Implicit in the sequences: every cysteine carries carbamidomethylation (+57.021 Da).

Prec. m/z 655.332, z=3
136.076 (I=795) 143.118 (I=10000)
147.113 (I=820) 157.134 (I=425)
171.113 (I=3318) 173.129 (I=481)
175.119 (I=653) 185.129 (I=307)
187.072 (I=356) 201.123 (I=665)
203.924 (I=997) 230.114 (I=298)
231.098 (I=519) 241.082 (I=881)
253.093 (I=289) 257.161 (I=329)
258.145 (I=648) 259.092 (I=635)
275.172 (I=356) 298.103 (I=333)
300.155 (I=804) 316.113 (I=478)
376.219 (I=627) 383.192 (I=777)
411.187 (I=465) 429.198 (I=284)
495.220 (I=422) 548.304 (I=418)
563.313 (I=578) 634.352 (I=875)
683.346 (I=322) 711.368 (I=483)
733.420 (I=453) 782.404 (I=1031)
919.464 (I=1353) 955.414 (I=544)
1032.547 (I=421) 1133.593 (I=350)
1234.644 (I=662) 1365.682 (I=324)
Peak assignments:
y_1 +K: 147.11
y_2 +Q: 275.17
y_3 +T: 376.22
y_5 +TA: 548.30
y_6 +Y: 711.37
y_7 +A: 782.40
y_8 +H: 919.46
y_9 +I: 1032.55
y_10 +T: 1133.59
y_11 +T: 1234.64
y_12 +M: 1365.68
y_12++: 683.35
b_2 +GI: 171.11
b_3 +E: 300.16
b_4 +E: 429.20
y_2-H2O: 257.16
y_2-NH3: 258.15
y_7-NH3++: 383.19
b_4-H2O: 411.19
a_2: 143.12
EG internal: 187.07
TQ internal: 230.11
EE-CO internal: 231.10
EE-H2O internal: 241.08
EE internal: 259.09
EEG-H2O internal: 298.10
EEG internal: 316.11
Y immonium: 136.08
Candidate: GIEEGLMTTIHAYTATQK
Assignment confidence: 99%
Other contenders: none in contention
Molecular formula: C85H138N22O29S
Bonds covered: 14 of 17
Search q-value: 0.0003
Measured neutral mass: 1962.974 Da

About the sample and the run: Proteolysis: trypsin. Mass spectrometer used: Q Exactive.